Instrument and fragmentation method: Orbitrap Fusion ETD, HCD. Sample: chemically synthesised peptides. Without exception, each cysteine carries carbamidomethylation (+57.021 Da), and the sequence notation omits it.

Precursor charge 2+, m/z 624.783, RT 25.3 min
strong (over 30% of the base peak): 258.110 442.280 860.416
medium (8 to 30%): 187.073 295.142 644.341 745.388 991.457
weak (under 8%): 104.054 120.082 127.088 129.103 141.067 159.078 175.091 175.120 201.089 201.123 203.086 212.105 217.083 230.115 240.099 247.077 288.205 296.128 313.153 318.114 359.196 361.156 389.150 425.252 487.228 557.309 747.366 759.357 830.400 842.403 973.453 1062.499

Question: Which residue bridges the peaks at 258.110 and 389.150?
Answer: Spacing 131.040 -> methionine (M), residue mass 131.040.

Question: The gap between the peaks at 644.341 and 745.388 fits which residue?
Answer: Gap: 101.047 | Match: threonine (T) | Residue mass: 101.048

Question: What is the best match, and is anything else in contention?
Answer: ADAMDTSDRPGL [confident]

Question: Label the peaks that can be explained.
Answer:
mz,ion
104.054,imm(M)
159.078,a2
175.091,internal AM-28
187.073,b2
203.086,internal AM
217.083,internal DT
230.115,a3
240.099,b3-18
247.077,internal MD
258.110,b3
318.114,internal DAM
361.156,a4
389.150,b4
425.252,y4-17
442.280,y4
487.228,y9-18(2+)
557.309,y5
644.341,y6
745.388,y7
842.403,y8-18
860.416,y8
973.453,y9-18
991.457,y9
1062.499,y10

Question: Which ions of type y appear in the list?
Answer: y4, y5, y6, y7, y8, y9 and y10.